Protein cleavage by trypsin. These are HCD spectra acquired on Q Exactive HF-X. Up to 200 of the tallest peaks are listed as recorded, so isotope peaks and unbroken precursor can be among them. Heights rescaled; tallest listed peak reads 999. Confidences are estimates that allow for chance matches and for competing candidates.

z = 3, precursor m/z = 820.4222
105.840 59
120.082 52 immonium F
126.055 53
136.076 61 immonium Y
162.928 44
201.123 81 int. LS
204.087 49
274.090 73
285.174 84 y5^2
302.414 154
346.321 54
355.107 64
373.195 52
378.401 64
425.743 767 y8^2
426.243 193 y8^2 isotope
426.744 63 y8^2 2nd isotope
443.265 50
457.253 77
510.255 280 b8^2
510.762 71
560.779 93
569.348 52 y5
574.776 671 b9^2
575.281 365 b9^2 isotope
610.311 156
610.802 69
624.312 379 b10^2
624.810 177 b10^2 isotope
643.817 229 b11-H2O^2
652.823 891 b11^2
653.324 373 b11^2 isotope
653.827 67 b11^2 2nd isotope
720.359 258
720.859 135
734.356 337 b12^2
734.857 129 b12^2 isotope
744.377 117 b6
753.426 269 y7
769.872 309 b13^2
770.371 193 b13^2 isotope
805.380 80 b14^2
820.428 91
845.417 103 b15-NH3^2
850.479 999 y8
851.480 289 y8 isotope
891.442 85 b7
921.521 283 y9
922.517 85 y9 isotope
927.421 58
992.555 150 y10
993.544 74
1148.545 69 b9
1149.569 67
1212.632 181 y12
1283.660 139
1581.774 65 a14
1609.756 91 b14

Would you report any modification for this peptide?
Yes, record cyclisation to pyroglutamate on the N-terminus.

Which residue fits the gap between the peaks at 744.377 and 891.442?
Gap: 147.065 | Match: phenylalanine (F) | Residue mass: 147.068

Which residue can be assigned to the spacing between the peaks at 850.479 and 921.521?
Observed 71.042, residue mass 71.037, matched to alanine (A).

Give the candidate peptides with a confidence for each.
1. [Gln->pyro-Glu]-QLRPEHFQEVGYAAPPSPPLSR [high, 99%]

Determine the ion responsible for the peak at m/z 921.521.
m/z 921.521 is due to y9, that is, the last 9 residues (APPSPPLSR), charge 1+.